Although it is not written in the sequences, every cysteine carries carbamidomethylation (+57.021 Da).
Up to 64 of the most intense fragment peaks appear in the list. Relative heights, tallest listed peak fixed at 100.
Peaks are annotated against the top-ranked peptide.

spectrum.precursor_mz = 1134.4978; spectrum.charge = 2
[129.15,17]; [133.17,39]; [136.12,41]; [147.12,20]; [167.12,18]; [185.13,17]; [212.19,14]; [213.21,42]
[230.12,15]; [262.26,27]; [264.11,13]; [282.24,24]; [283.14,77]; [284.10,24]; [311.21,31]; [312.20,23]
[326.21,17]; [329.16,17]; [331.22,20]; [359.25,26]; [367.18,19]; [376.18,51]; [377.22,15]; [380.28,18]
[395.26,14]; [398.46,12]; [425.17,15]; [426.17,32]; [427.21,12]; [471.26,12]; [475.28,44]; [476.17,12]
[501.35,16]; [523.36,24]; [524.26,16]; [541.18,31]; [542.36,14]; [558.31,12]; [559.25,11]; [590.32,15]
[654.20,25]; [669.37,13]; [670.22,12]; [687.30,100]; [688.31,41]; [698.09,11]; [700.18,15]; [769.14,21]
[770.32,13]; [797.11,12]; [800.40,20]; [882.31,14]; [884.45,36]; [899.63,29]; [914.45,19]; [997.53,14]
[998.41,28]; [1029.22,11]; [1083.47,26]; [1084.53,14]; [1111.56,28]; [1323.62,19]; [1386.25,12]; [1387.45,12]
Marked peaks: y1-H2O at 129.15, Y immonium at 136.12, y1 at 147.12, y2 at 262.26, a2 at 283.14, b2 at 311.21, y3-NH3 at 359.25, y3 at 376.18, y3 M+1 at 377.22, b3 at 471.26, y4 at 475.28, y4 M+1 at 476.17, y5 at 590.32, y6-H2O at 669.37, y6 at 687.30, y6 M+1 at 688.31, y7 at 800.40, y16++ at 899.63, y8 at 914.45
Hits: {"FYCPPSLQMDDNLPDVNDK": "99%"}
PTMs: only the fixed ones
Molecular formula: C98H146N24O34S2
Mass error: -2.8 ppm
Explained intensity: 42%
Backbone bonds with an ion: 10 of 18
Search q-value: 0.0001
Protein's organism: Homo sapiens
Precursor neutral mass: 2266.981 Da

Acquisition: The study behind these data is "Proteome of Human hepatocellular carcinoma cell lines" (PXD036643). The analysed material came from Homo sapiens. The sample: run type: fraction series; strain: HCCLM3; material: cultured cells; health: hepatocellular carcinoma; medium: DMEM with 10% fetal bovine serum; extract: whole-cell lysate tryptic peptides, high-pH reversed-phase fractionated; fraction: 4. The sample was digested using trypsin. Fragmentation was carried out by HCD, with Q Exactive HF as the instrument. Low-resolution MS/MS; allow 0.5 m/z on fragment masses.